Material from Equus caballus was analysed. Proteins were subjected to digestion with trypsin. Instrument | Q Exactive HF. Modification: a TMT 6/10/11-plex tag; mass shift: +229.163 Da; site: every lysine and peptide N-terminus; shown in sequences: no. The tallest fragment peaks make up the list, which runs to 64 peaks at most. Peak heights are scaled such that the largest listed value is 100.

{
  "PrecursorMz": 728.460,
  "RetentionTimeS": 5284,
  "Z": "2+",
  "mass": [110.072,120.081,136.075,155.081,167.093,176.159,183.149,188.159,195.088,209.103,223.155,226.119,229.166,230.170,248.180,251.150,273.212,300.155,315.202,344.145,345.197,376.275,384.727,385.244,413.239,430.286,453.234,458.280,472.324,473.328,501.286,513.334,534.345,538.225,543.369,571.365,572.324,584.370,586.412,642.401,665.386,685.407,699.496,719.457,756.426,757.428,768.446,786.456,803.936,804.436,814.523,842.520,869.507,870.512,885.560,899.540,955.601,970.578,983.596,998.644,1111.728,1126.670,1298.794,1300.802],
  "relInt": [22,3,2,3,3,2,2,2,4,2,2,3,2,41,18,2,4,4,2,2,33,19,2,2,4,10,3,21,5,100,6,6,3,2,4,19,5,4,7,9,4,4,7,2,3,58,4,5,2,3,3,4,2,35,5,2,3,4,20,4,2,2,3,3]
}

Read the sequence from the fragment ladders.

In neutral form, the 2+ precursor at m/z 728.460 has a mass of 1454.905 Da.

Series: y; read from: C-terminus; start: water plus a proton (19.018):
y1 376.275: +357.257 = K(+229.16)
y2 473.328: +97.053 = P
y3 586.412: +113.084 = L/I
y4 699.496: +113.084 = L/I
y5 814.523: +115.027 = D
y6 885.560: +71.037 = A
y7 998.644: +113.084 = L/I
y8 1111.728: +113.084 = L/I
Beyond the last y ion, up to the whole peptide (MH+): 344.18 = D with the terminal +229.16

b series, N-terminal residue first, counted from a proton (1.007):
b1 345.197: +344.190 = D with the terminal +229.16
b2 458.280: +113.083 = L/I
b3 571.365: +113.085 = L/I
b4 642.401: +71.036 = A
b5 757.428: +115.027 = D
b6 870.512: +113.084 = L/I
b7 983.596: +113.084 = L/I
(MH+ - H2O) less the final b ion: 454.31 = possibly K(+229.16) + P (order not shown)

DILADLIPK, calculated mass 1454.911 Da, is the peptide that was matched. These steps cannot tell L from I.

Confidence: 0.99
Explained peaks: y1 at 376.275; y2 at 473.328; y3 at 586.412; y4 at 699.496; y5 at 814.523; y6 at 885.560; y7 at 998.644; y8 at 1111.728; b1 at 345.197; b2 at 458.280; b3 at 571.365; b4 at 642.401; b5 at 757.428; b6 at 870.512; b7 at 983.596; a2 at 430.286; a3 at 543.369; a6 at 842.520; a7 at 955.601; p-H2O²⁺ at 719.457; internal LAD at 300.155; internal ILAD at 413.239; cleaved tag at 230.170